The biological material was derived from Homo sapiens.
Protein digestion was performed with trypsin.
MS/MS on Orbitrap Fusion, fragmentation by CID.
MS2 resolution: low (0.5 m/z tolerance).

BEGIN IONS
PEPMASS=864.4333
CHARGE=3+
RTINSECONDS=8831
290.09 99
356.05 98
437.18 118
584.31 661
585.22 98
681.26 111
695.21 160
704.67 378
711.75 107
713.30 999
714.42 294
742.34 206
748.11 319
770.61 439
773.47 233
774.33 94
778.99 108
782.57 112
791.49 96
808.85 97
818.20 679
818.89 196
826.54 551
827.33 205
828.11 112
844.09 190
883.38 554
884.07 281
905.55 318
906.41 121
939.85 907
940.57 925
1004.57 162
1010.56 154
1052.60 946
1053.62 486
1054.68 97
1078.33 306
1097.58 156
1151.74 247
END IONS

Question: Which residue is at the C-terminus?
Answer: R = arginine.

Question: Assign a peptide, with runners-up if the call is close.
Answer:
  [+229.1629]-VANVEYFPEESSALIEFFDR | 99%

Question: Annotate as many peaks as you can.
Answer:
713.30 → y5
1052.60 → b7
939.85 → b15²⁺
818.20 → b13-H2O²⁺
584.31 → y4
883.38 → b14²⁺
826.54 → y6
1053.62 → b7 isotope
770.61 → y13²⁺
704.67 → b10²⁺
748.11 → b11²⁺
905.55 → b6
1078.33 → b17²⁺
714.42 → y5 isotope
1151.74 → b18²⁺
742.34 → b5
844.09 → y14²⁺
1004.57 → b16²⁺
1097.58 → y9
1010.56 → y8
906.41 → b6 isotope
437.18 → y3
782.57 → b12-H2O²⁺
290.09 → y2
585.22 → y4 isotope
791.49 → b12²⁺

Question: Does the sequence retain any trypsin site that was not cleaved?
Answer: Zero.

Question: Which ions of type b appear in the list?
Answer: b5, b6, b7, b10, b11, b12, b14, b15, b16, b17 and b18.